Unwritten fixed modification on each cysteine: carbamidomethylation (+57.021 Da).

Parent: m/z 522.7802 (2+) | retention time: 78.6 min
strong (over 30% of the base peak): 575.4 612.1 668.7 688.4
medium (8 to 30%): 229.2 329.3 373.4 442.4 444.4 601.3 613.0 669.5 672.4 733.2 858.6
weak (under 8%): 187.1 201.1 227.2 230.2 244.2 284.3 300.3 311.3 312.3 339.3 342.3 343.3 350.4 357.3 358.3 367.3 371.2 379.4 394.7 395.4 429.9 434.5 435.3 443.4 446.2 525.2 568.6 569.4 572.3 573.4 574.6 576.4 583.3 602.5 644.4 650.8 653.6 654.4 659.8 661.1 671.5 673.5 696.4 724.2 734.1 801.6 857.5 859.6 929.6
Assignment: GEGLLMAPTR
Probability correct: 99%
Competing matches: n/a
Calculated monoisotopic mass: 1043.5434 Da | Share of listed intensity explained: 48% | Bonds covered: 6 of 9 | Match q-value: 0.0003 | Observed mass: 1043.546 Da | Residues the ladder does not order: G1-E2, P8-R10
Assignments: 373.4 = y3 | 444.4 = y4 | 575.4 = y5 | 688.4 = y6 | 801.6 = y7 | 858.6 = y8 | 429.9 = y8^2 | 187.1 = b2 | 244.2 = b3 | 357.3 = b4 | 601.3 = b6 | 672.4 = b7 | 671.5 = y6-17 | 339.3 = b4-18 | 583.3 = b6-18 | 654.4 = b7-18 | 329.3 = a4 | 442.4 = a5 | 573.4 = a6 | 358.3 = b4+i | 576.4 = y5+i | 602.5 = b6+i | 673.5 = b7+i | 859.6 = y8+i

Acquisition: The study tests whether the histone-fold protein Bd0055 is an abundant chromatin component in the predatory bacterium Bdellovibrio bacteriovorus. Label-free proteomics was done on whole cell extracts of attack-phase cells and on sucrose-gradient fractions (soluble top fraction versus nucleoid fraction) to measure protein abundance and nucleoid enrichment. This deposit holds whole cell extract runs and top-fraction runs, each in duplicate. Experimental condition: organism: Bdellovibrio bacteriovorus; material: cells; extract: sucrose gradient top fraction (soluble cytosolic proteins); method: LTQ Orbitrap Velos, CID, 120 min stepped gradient. Digestion of the proteins employed trypsin. Fragmentation used: CID. MS2 resolution: low (0.5 m/z tolerance).